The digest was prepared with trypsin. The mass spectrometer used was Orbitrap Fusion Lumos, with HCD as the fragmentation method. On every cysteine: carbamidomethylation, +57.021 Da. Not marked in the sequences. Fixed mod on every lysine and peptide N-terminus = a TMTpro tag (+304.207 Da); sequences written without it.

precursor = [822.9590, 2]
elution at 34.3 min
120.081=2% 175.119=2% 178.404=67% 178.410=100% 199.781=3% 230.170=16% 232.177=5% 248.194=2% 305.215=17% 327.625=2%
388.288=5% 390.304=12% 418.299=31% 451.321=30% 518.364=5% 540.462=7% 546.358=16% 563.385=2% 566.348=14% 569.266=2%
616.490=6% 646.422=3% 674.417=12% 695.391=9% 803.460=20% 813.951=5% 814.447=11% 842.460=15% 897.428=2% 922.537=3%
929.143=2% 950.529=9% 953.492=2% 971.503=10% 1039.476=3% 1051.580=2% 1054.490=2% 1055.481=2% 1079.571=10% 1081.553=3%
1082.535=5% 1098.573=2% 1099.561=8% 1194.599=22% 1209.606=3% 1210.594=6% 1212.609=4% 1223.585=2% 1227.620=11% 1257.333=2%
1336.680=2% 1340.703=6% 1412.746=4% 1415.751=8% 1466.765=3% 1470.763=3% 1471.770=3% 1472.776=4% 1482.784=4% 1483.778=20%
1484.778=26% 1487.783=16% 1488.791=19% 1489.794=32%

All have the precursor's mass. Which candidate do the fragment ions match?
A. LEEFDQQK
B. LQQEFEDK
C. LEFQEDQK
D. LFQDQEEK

Choice B (LQQEFEDK).

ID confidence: very high
Matched peaks: 418.299 b1; 451.321 y1; 1194.599 b7; 803.460 b4; 305.215 tag ion; 546.358 b2; 842.460 y4; 566.348 y2; 674.417 b3; 390.304 a1; 1227.620 y7; 814.447 prec-NH3^2; 1079.571 b6; 971.503 y5; 695.391 y3; 950.529 b5; 1099.561 y6; 1210.594 y7-NH3; 813.951 prec-H2O^2; 1082.535 y6-NH3; 518.364 a2; 1209.606 y7-H2O; 646.422 a3; 922.537 a5; 1081.553 y6-H2O; 953.492 y5-H2O; 120.081 imm(F); 1051.580 a6